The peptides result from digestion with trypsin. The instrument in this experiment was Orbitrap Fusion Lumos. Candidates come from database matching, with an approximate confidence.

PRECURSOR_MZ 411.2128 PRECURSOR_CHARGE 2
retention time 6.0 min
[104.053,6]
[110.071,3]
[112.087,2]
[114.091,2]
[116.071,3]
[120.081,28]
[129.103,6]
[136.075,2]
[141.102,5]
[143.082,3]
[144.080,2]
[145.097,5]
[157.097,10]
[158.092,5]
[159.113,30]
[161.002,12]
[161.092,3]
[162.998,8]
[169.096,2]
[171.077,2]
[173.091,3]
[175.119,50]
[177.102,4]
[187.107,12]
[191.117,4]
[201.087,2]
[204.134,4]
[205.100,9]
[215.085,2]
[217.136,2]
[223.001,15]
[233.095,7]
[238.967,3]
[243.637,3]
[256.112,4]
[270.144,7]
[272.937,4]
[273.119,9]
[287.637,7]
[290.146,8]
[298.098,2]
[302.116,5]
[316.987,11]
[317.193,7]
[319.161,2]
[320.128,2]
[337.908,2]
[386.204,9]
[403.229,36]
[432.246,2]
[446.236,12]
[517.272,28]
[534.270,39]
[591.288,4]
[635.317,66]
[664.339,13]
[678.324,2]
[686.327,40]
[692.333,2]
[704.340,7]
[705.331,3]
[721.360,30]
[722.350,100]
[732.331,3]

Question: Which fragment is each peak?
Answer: y1 = 175.119, y2 = 290.146, y3 = 403.229, y4 = 534.270, y5 = 635.317, y6 = 722.350, b2 = 187.107, y1-NH3 = 158.092, y2-NH3 = 273.119, y3-NH3 = 386.204, y6-H2O = 704.340, b2-H2O = 169.096, b3-H2O = 270.144, a2 = 159.113, int. TM-CO = 205.100, int. TM-H2O = 215.085, int. TM = 233.095, int. STM-H2O = 302.116, int. STM = 320.128, M immonium = 104.053, R-NH3 immonium = 112.087

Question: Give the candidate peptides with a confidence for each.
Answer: VSTMLDR
Probability: 99%

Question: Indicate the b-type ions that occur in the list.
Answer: b2.

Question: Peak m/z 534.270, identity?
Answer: That's y4 at m/z 534.270, in other words the last 4 residues (MLDR), charge 1+.

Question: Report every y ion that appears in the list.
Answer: y1, y2, y3, y4, y5 and y6.